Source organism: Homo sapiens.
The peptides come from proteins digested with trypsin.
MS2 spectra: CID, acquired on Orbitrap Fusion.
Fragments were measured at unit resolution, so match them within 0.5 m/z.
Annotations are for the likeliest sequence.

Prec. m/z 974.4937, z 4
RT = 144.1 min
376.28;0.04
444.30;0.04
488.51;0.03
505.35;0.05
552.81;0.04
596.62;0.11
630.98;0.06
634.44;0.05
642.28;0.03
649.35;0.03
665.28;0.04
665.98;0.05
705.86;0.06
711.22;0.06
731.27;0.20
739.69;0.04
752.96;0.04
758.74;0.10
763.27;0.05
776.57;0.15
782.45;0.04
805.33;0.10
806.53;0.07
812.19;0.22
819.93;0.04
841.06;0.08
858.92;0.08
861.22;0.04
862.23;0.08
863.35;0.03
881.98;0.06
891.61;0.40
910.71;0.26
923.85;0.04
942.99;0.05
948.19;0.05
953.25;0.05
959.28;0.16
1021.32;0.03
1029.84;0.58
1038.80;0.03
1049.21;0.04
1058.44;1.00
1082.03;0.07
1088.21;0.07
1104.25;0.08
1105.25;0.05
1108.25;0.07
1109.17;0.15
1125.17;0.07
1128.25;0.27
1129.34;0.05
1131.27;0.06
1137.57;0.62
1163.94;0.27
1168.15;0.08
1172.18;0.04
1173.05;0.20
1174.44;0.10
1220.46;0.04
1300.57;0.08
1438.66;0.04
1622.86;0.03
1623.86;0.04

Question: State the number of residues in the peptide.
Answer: Residues: 30.

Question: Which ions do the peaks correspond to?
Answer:
- y1, 376.28
- y2, 505.35
- y4, 763.27
- y6, 891.61
- y11^2, 858.92
- y14^2, 1029.84
- y15^2, 1058.44
- y17^2, 1137.57
- y17^3, 758.74
- y18^2, 1173.05
- b2, 444.30
- b4, 642.28
- b5, 805.33
- b6, 862.23
- b8, 1104.25
- b9-17, 1174.44
- b15-18^2, 881.98
- b16-18^2 or b16-17^2, 910.71
- y17-18^2 or y17-17^2, 1128.25
- y18-17^2 or y18-18^2, 1163.94
- b5 M+1, 806.53
- b6 M+1, 863.35
- b8 M+1, 1105.25

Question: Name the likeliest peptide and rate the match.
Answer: [+229.1629]-VDPTYGLESSC[+57.0215]IAGTGPDEPEK[+229.1629]LEGAEEEK[+229.1629] - 0.99

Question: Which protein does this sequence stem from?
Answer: SWI/SNF complex subunit SMARCC1 (SMARCC1, Q92922), residues 751 to 780.

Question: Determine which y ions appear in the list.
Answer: y1, y2, y4, y6, y11, y14, y15, y17 and y18.